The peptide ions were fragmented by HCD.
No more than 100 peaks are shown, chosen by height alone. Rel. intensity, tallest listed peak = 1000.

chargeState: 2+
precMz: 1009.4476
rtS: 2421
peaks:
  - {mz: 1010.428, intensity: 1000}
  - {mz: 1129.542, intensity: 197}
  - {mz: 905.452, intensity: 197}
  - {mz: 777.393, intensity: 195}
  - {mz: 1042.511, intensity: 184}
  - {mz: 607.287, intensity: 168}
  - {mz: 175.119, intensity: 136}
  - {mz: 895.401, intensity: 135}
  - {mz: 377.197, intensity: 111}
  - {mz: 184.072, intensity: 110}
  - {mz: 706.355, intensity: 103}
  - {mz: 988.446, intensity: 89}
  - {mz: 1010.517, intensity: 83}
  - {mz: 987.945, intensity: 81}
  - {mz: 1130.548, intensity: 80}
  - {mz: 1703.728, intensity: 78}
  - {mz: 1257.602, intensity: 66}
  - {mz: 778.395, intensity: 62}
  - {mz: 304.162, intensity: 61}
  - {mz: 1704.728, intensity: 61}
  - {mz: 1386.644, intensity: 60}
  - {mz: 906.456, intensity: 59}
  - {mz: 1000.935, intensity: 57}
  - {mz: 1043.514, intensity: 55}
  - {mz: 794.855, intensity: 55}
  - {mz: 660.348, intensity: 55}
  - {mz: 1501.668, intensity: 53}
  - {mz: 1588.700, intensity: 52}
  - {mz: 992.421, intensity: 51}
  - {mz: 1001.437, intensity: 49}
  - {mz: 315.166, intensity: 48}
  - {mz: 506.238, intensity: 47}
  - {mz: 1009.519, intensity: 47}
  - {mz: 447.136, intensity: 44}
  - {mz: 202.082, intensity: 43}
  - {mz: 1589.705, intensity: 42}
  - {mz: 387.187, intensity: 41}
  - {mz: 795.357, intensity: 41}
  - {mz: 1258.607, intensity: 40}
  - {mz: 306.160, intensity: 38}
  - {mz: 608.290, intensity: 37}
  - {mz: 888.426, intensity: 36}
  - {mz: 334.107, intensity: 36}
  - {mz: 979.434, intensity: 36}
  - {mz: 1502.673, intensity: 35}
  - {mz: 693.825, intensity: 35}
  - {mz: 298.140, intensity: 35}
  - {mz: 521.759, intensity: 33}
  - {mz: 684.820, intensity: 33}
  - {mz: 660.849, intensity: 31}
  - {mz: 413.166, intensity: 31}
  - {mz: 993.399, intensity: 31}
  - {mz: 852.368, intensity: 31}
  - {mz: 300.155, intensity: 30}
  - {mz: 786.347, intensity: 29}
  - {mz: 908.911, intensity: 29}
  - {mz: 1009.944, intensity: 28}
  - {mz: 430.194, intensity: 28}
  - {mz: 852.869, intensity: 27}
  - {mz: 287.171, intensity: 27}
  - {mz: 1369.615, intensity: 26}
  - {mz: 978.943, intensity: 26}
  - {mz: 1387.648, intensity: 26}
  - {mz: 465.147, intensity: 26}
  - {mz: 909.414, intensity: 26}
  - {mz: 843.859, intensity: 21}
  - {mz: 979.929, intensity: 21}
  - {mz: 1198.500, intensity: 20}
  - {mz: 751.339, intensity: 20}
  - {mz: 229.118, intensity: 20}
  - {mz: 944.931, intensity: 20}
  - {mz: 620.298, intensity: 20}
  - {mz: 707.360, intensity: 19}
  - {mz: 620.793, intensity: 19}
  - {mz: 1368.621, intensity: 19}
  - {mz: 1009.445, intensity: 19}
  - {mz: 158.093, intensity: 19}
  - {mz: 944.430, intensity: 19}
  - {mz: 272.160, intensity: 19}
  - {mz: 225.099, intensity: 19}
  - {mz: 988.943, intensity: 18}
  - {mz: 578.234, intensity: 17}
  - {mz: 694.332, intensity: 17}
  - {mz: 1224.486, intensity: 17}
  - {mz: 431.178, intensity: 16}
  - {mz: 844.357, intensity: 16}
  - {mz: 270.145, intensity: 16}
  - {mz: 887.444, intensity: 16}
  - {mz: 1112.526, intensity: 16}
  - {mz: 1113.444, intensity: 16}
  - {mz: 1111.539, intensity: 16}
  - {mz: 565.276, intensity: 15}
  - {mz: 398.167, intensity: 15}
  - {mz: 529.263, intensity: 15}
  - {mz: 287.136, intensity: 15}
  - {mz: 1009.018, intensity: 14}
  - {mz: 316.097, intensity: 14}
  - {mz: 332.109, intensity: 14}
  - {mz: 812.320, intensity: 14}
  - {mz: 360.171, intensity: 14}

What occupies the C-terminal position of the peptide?
R, that is, arginine.

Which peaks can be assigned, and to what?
[(175.119, "y1"), (306.160, "y2"), (377.197, "y3"), (506.238, "y4"), (607.287, "y5"), (706.355, "y6"), (777.393, "y7"), (905.452, "y8"), (1042.511, "y9"), (521.759, "y9^2"), (1129.542, "y10"), (565.276, "y10^2"), (1257.602, "y11"), (1386.644, "y12"), (693.825, "y12^2"), (1501.668, "y13"), (751.339, "y13^2"), (1588.700, "y14"), (794.855, "y14^2"), (1703.728, "y15"), (852.368, "y15^2"), (908.911, "y16^2"), (944.430, "y17^2"), (202.082, "b2"), (315.166, "b3"), (430.194, "b4"), (1113.444, "b10"), (158.093, "y1-NH3"), (360.171, "y3-NH3"), (887.444, "y8-H2O"), (888.426, "y8-NH3"), (1111.539, "y10-H2O"), (1112.526, "y10-NH3"), (620.298, "y11-H2O^2"), (1368.621, "y12-H2O"), (1369.615, "y12-NH3"), (684.820, "y12-H2O^2"), (786.347, "y14-NH3^2"), (843.859, "y15-NH3^2"), (184.072, "b2-H2O"), (1224.486, "b11-NH3"), (287.171, "a3"), (1000.935, "p-NH3^2"), (1009.445, "p^2"), (225.099, "int(SH)"), (229.118, "int(LD)"), (272.160, "int(AVT)"), (300.155, "int(ALD)"), (332.109, "int(SDE)"), (387.187, "int(ALDS)"), (431.178, "int(LDSD)"), (447.136, "int(DSDE)"), (608.290, "y5 M+1"), (694.332, "y12^2 M+1"), (707.360, "y6 M+1"), (778.395, "y7 M+1"), (795.357, "y14^2 M+1"), (844.357, "y15-NH3^2 M+1"), (852.869, "y15^2 M+1"), (906.456, "y8 M+1"), (909.414, "y16^2 M+1"), (944.931, "y17^2 M+1"), (1001.437, "p-NH3^2 M+1"), (1009.944, "p^2 M+1"), (1043.514, "y9 M+1"), (1130.548, "y10 M+1"), (1258.607, "y11 M+1"), (1387.648, "y12 M+1"), (1502.673, "y13 M+1"), (1589.705, "y14 M+1"), (1704.728, "y15 M+1")]

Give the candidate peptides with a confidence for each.
- (carb)-SALDSDEQSHQAVTEAMR (0.99)

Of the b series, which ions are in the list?
b2, b3, b4 and b10.

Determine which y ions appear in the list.
y1, y2, y3, y4, y5, y6, y7, y8, y9, y10, y11, y12, y13, y14, y15, y16 and y17.

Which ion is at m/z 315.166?
At m/z 315.166 the ion is b3, which denotes the first 3 residues (SAL), charge 1+.

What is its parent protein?
Unconventional myosin-Ig (MYO1G, B0I1T2), residues 243 to 260.